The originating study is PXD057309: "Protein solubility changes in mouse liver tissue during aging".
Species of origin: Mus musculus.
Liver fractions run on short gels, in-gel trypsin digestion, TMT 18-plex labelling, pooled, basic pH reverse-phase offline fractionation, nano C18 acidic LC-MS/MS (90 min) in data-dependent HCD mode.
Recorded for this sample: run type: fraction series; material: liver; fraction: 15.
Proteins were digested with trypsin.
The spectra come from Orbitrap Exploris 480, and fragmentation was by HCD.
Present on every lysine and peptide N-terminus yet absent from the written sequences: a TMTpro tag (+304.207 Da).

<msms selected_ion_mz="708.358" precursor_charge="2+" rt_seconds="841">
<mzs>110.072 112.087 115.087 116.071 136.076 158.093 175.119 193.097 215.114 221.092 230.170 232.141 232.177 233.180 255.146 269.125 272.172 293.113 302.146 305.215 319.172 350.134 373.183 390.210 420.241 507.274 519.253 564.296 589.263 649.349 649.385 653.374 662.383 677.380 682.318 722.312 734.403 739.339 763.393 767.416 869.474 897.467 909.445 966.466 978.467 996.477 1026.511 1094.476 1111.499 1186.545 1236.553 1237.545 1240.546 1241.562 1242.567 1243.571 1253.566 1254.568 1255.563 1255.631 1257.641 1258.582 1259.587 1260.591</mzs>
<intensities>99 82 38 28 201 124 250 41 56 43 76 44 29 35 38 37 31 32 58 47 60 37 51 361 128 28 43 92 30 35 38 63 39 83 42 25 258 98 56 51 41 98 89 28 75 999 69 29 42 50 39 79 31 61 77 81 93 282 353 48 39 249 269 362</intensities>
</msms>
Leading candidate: DSGLGYEASGR
Probability: 0.99
Close rivals: none in contention
PTMs: only the fixed ones; Molecular formula: C53[13C]7H95N15[15N]2O22; Intensity explained: 56%; Protein match: LIM domain-containing protein 1 (Limd1, Q9QXD8); Species: Mus musculus; Residues whose order the peaks leave open: none
Peaks accounted for:
m/z 112.087: immonium R-17
m/z 136.076: immonium Y
m/z 158.093: y1-17
m/z 175.119: y1
m/z 193.097: int GY-28
m/z 215.114: y2-17
m/z 221.092: int GY
m/z 232.141: y2
m/z 293.113: int YE
m/z 302.146: y3-17
m/z 305.215: intact tag
m/z 319.172: y3
m/z 350.134: int GYE
m/z 373.183: y4-17
m/z 390.210: y4
m/z 420.241: b1
m/z 507.274: b2
m/z 519.253: y5
m/z 564.296: b3
m/z 649.385: a4
m/z 677.380: b4
m/z 682.318: y6
m/z 722.312: y7-17
m/z 734.403: b5
m/z 739.339: y7
m/z 869.474: a6
m/z 897.467: b6
m/z 909.445: y9
m/z 978.467: y10-18
m/z 996.477: y10
m/z 1026.511: b7
Probable second peptide in the scan: SQENPGNLPR/2 at m/z 708.38, with y2 272.172, b3 649.349, y6 653.374, b4 763.393, y7 767.416